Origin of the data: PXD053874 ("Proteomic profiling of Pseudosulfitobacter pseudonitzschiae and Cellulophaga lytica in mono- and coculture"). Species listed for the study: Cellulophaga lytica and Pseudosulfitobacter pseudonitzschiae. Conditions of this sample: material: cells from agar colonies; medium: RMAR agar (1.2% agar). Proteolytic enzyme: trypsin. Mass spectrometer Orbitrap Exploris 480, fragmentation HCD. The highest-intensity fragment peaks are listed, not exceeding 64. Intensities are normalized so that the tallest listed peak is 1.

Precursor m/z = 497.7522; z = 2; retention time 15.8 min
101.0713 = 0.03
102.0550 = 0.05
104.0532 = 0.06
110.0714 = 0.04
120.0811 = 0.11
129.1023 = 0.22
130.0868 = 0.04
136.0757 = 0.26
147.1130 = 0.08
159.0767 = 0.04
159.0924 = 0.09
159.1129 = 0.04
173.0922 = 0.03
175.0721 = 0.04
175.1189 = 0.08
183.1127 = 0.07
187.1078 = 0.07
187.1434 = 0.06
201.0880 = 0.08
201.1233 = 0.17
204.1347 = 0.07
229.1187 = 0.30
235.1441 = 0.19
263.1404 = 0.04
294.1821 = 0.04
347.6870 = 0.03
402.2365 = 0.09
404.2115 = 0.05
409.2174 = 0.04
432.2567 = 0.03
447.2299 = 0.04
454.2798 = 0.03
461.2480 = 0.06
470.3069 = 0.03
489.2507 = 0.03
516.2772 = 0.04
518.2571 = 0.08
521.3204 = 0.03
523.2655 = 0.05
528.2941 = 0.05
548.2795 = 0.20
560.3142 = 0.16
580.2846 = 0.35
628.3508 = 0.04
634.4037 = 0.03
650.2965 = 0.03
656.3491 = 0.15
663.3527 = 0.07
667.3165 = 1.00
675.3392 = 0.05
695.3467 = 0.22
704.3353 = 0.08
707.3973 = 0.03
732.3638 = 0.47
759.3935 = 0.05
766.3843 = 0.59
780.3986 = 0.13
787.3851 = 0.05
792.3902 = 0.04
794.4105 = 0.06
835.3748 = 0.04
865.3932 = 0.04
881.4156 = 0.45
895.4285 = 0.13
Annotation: y1 +R at 175.1189; y4 +LGS at 432.2567; y6 +GA at 560.3142; y7 +D at 675.3392; y8 +G at 732.3638; y9 +Y at 895.4285; b2 +VY at 263.1404; a2 at 235.1441; imm. Y at 136.0757
Assignment: VYGDGALGSR [very high]
Modified residues: none
Molecular formula: C42H67N13O15
Theoretical neutral mass: 993.4880 Da
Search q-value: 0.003
Protein: Amidohydrolase 3 (Celly_2288, F0RGB7)
Position in protein: 296-305
Taxon: Cellulophaga lytica
Stretches of unproven order: G5-A6, L7-S9
Probable second peptide in the scan: EAVFSTQGR (2+, m/z 497.75): b2 at 201.0880; y4 at 461.2480; y5 at 548.2795; y6 at 695.3467; y7 at 794.4105